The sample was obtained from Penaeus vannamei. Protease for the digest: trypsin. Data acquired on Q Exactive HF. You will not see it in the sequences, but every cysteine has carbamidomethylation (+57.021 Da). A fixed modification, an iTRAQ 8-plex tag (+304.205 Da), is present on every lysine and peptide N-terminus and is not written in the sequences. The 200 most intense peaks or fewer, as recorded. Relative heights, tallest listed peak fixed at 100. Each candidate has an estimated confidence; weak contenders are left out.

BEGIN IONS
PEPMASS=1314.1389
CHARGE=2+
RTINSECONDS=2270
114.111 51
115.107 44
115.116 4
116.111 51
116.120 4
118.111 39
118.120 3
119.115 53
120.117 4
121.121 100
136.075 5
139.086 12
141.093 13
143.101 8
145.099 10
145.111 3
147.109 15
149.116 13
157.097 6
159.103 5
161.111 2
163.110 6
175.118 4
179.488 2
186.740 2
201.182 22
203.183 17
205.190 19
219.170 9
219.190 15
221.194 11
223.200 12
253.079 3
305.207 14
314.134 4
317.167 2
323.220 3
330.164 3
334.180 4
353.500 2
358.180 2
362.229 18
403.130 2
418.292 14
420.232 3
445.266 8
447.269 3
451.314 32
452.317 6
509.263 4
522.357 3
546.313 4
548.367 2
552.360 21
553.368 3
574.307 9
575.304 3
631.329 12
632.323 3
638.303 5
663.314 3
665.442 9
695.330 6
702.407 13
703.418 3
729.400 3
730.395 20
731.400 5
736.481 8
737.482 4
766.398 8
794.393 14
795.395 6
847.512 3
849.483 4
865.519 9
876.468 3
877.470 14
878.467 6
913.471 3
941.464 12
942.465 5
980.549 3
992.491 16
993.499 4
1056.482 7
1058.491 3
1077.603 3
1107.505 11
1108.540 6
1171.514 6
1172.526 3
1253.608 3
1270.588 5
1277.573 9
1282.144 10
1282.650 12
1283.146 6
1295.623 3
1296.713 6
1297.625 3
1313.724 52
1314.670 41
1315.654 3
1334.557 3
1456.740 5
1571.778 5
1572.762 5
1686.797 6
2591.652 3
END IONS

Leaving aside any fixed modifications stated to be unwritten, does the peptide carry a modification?
Yes - oxidation on M2 and deamidation on N7.

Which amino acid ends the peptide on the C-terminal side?
Residue: lysine (K).

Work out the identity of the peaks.
114.111 = reporter ion, 115.107 = reporter ion, 115.116 = reporter ion, 116.111 = reporter ion, 116.120 = reporter ion, 118.111 = reporter ion, 118.120 = reporter ion, 119.115 = reporter ion, 120.117 = reporter ion, 121.121 = reporter ion, 136.075 = imm Y, 305.207 = whole tag, 362.229 = b1, 445.266 = b2-CH4SO, 451.314 = y1, 452.317 = y1 M+1, 509.263 = b2, 552.360 = y2, 553.368 = y2 M+1, 574.307 = b3-CH4SO, 631.329 = b4-CH4SO, 638.303 = b3, 665.442 = y3, 695.330 = b4, 730.395 = b5-CH4SO, 731.400 = b5-CH4SO M+1, 736.481 = y4, 737.482 = y4 M+1, 766.398 = a5, 794.393 = b5, 795.395 = b5 M+1, 847.512 = y5-H2O, 865.519 = y5, 913.471 = a6, 941.464 = b6, 942.465 = b6 M+1, 980.549 = y6, 992.491 = b7-CH4SO, 993.499 = b7-CH4SO M+1, 1056.482 = b7, 1171.514 = b8, 1172.526 = b8 M+1, 1334.557 = b9, 1456.740 = y10, 1571.778 = y11, 1686.797 = y12

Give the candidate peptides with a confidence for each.
GM[Oxidation]EGVFN[Deamidated]DYGQQDEALTK [confident]